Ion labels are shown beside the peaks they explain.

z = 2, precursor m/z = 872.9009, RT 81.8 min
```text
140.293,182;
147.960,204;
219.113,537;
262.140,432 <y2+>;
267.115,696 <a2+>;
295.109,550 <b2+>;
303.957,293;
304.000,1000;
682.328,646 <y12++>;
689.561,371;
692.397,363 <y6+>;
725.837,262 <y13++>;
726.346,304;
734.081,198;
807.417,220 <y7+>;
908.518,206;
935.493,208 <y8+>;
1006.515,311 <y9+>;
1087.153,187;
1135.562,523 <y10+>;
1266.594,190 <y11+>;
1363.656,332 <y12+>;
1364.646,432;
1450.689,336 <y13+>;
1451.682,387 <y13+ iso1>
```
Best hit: YMSPMEAQDFGIIDK (99%)
Modified residues: none | Mass error: +1.4 ppm | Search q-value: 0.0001 | From protein: ATP-dependent Clp protease proteolytic subunit (clpp, Q502B9) | Taxon: Danio rerio

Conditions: The sample material stems from Danio rerio. Sample conditions: material: photoreceptor outer segments (retina); genotype: bbs1 knockout; time: adult, 5 months; extract: sucrose gradient enriched outer segments. Enzyme: trypsin. Mass spectrometer: Q Exactive HF. Fragmentation method: HCD.